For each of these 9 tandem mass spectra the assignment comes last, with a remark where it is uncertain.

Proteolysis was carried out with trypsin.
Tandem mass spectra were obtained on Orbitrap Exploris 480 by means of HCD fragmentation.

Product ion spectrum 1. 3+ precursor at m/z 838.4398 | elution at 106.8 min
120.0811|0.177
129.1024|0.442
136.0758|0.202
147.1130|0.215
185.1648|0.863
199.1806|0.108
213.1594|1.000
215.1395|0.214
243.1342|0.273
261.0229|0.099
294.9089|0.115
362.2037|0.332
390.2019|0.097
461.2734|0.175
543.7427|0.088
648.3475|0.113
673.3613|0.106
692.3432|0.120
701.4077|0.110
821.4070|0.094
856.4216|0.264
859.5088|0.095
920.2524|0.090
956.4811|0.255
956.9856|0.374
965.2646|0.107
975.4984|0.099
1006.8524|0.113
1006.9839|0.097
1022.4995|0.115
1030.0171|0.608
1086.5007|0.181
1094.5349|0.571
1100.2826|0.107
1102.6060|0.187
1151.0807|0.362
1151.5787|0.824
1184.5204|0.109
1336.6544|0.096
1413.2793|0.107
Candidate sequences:
1. VLIEFSLLRLENPD[-18.0106]EAC[+57.0215]AVSQK | 0.25
2. VLIEFSLLRLENPDE[-18.0106]AC[+57.0215]AVSQK | 0.15
Fragment annotation (top candidate):
120.08: imm F
129.10: y1-H2O
147.11: y1
185.16: a2
213.16: b2
215.14: internal IE-CO
243.13: internal IE
362.20: y3
390.20: internal IEF
461.27: y4
543.74: y10^2
692.34: y6
856.42: y15^2
956.48: y17^2
956.99: y17^2+i
1030.02: y18^2
1086.50: y10
1094.53: y19^2
1151.08: y20^2
1151.58: y20^2+i

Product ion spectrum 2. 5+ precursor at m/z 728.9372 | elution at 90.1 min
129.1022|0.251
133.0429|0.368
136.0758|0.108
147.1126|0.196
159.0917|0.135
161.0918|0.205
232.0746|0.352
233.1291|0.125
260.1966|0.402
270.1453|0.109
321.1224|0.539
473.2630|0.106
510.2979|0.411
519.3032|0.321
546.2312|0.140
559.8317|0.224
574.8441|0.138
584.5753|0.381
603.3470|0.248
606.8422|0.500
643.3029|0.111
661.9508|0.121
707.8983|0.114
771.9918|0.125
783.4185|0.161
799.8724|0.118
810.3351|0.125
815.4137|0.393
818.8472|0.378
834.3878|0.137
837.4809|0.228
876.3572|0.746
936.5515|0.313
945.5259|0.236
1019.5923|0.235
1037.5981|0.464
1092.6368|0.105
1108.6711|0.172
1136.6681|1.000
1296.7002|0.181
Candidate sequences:
1. DPQQEDFLQGRMPGNPYSSNEPGIGPLM[+15.9949]RDIK with a potassium ion in place of a proton (+37.956 Da) (unlocalised) | 0.40
Fragment annotation:
129.10: y1-H2O
136.08: imm Y
147.11: y1
260.20: y2
473.26: y8^2
574.84: y11-CH4SO^2
606.84: y11^2
783.42: y15-CH4SO^2
810.34: b14-H2O^2
815.41: y15^2
876.36: b15^2
945.53: y8

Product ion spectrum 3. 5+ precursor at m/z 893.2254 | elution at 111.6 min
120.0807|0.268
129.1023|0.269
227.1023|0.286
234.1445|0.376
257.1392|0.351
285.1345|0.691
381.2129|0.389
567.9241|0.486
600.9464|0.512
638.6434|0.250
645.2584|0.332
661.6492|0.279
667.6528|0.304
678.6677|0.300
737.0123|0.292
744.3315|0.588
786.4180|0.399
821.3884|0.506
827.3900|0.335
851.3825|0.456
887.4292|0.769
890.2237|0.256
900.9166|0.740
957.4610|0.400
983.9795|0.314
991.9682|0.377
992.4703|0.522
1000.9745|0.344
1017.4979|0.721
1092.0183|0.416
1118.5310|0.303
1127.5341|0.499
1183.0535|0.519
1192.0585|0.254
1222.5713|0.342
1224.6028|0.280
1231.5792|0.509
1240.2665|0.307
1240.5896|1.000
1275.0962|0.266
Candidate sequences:
1. HFSSDAVPHPRFYC[+57.0215]VLS[-18.0106]PEASEDDLNRLDSVAC[+57.0215]DVLFSK | 0.25
2. HFSSDAVPHPRFYC[+57.0215]VLSPE[-18.0106]ASEDDLNRLDSVAC[+57.0215]DVLFSK | 0.05
Fragment annotation (top candidate):
120.08: imm F
129.10: y1-H2O
227.10: internal PE
234.14: y2
257.14: a2
285.13: b2
381.21: y3
567.92: b14^3
600.95: b15^3
638.64: b16^3
645.26: b6
661.65: b17^3
737.01: b19^3
744.33: b7
827.39: y22^3
851.38: b14^2
900.92: b15^2
957.46: b16^2
983.98: y17^2
991.97: b17^2
992.47: b17^2+i
1092.02: y19^2
1118.53: y20-H2O^2
1127.53: y20^2
1183.05: y21-H2O^2
1192.06: y21^2
1222.57: y11-H2O
1240.27: y32^3
1240.59: y11
1275.10: y23^2

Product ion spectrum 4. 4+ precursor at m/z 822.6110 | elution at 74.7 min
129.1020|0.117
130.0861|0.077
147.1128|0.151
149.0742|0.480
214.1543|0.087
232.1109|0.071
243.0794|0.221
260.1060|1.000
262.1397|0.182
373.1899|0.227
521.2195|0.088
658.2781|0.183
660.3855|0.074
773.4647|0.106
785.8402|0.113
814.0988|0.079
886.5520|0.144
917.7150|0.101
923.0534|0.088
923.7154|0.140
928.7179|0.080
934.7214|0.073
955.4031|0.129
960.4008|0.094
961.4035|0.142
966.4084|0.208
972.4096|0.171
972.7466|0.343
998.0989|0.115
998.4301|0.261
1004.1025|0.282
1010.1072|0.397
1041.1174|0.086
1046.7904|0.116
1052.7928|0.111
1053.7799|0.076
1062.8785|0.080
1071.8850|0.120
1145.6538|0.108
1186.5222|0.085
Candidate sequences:
1. MQILVERFKPYC[+57.0215]NFDKYDEDHSGDDK with a potassium ion in place of a proton (+37.956 Da); the site is not settled | 0.40
Fragment annotation:
129.10: y1-H2O
130.09: y1-NH3
147.11: y1
232.11: a2
243.08: b2-NH3
260.11: b2
262.14: y2
373.19: b3
521.22: y5
658.28: y6
934.72: y22^3
972.41: y23^3
972.75: y23^3+i
1010.11: y24^3
1052.79: y25^3
1062.88: y17-H2O^2
1071.89: y17^2
1145.65: b9

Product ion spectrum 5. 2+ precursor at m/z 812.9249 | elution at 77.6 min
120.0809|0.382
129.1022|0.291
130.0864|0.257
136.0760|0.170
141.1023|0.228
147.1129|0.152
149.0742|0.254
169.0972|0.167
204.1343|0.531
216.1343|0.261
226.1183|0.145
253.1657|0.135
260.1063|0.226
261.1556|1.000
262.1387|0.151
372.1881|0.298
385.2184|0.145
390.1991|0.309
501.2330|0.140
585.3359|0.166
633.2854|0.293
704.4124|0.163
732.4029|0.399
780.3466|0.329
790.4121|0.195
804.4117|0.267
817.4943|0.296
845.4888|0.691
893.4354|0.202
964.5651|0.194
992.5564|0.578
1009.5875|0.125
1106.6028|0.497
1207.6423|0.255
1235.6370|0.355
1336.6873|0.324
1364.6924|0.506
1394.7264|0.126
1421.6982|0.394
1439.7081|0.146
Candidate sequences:
1. IRDVTFLFNEE[+57.0215]GK | 0.40
Fragment annotation:
120.08: imm F
129.10: y1-H2O
130.09: y1-NH3
147.11: y1
204.13: y2
253.17: b2-NH3
372.19: y3-H2O
385.22: b3
390.20: y3
501.23: y4-H2O
585.34: b5
633.29: y5
704.41: a6
732.40: b6
780.35: y6
804.41: prec-NH3^2
817.49: a7
845.49: b7
893.44: y7
964.57: a8
992.56: b8
1106.60: b9
1207.64: a10
1235.64: b10
1421.70: b11

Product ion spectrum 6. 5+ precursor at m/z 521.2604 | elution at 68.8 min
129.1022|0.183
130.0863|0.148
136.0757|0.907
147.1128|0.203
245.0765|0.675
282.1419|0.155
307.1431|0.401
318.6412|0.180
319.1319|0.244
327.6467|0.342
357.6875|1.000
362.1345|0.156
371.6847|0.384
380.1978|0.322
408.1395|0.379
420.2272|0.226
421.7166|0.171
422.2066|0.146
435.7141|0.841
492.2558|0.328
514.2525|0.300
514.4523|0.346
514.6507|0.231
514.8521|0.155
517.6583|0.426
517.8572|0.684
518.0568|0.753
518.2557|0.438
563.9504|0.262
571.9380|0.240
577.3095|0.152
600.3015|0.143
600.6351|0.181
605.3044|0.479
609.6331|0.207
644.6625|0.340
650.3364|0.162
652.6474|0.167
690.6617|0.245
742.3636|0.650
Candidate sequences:
1. ADRVYHQLMGHRPQLENLLC[+57.0215]K plus an aluminium ion in place of three protons (+23.958 Da), site not determined | 0.90
Fragment annotation:
129.10: y1-H2O
130.09: y1-NH3
136.08: imm Y
147.11: y1
307.14: y2
371.68: b6^2
420.23: y3
435.71: b7^2
492.26: b8^2
517.66: prec-H2O^5
517.86: prec-NH3^5
518.06: prec-NH3^5+i
518.26: prec-NH3^5+2i
563.95: b14^3
577.31: a5
605.30: b5
652.65: b16^3
690.66: b17^3
742.36: b6

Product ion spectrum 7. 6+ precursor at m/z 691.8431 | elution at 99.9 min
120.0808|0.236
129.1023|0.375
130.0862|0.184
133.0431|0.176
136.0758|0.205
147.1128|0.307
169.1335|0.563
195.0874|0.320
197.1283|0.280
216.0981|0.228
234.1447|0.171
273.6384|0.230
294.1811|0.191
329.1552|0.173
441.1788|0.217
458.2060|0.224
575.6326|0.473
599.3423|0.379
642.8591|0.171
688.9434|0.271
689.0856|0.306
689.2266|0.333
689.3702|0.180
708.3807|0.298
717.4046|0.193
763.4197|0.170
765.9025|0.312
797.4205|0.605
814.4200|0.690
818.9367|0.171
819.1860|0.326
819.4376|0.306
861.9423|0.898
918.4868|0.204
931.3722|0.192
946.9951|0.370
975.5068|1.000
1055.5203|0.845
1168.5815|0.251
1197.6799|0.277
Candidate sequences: unassigned

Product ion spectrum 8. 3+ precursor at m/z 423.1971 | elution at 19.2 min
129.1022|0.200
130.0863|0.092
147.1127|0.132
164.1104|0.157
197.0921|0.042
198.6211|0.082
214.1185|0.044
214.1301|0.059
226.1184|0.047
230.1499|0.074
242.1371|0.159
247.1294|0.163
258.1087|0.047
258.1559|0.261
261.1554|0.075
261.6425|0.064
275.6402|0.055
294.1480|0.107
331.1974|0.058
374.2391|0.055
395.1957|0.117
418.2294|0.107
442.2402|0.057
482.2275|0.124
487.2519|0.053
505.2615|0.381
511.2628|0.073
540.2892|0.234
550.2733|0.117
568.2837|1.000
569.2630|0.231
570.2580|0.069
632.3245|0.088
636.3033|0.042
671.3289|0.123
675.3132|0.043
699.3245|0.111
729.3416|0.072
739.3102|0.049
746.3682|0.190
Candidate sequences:
1. RTPSS[-18.0106]GMSSTM[+15.9949]K | 0.75
2. RTPS[-18.0106]SGMSSTM[+15.9949]K | 0.05
Fragment annotation (top candidate):
129.10: y1-H2O
130.09: y1-NH3
147.11: y1
230.15: y2-CH4SO
247.13: b5-H2O^2
258.16: b2
275.64: b6-H2O^2
294.15: y2
331.20: y3-CH4SO
395.20: y3
418.23: y4-CH4SO
442.24: b4
482.23: y4
505.26: y5-CH4SO
511.26: b5
540.29: a6
550.27: b6-H2O
568.28: b6
569.26: y5
636.30: y6-CH4SO
671.33: a7
699.32: b7
739.31: y7-H2O

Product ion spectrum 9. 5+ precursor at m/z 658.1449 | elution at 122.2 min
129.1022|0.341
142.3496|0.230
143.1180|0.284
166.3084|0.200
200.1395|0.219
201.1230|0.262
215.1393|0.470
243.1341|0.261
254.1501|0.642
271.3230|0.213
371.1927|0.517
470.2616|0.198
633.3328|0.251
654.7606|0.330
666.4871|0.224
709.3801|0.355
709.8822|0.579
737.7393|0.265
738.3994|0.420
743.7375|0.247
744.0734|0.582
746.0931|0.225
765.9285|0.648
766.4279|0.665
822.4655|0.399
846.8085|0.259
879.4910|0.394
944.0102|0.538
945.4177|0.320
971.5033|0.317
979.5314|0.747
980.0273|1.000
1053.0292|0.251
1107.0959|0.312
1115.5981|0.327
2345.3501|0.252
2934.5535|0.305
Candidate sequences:
1. LEQVSSDEGIGTLAENLLEALREHPD[-18.0106]VNKK | 0.15
2. LEQVSSDEGIGTLAENLLEALRE[-18.0106]HPDVNKK | 0.10
3. LEQVSSDEGIGTLAENLLE[-18.0106]ALREHPDVNKK | 0.10
Fragment annotation (top candidate):
129.10: y1-H2O
215.14: a2
243.13: b2
371.19: b3
470.26: b4
709.38: y12^2
709.88: y12^2+i
743.74: y20^3
744.07: y20^3+i
765.93: y13^2
766.43: y13^2+i
822.47: y14^2
879.49: y15^2
944.01: y16^2
945.42: b9
979.53: y17^2
980.03: y17^2+i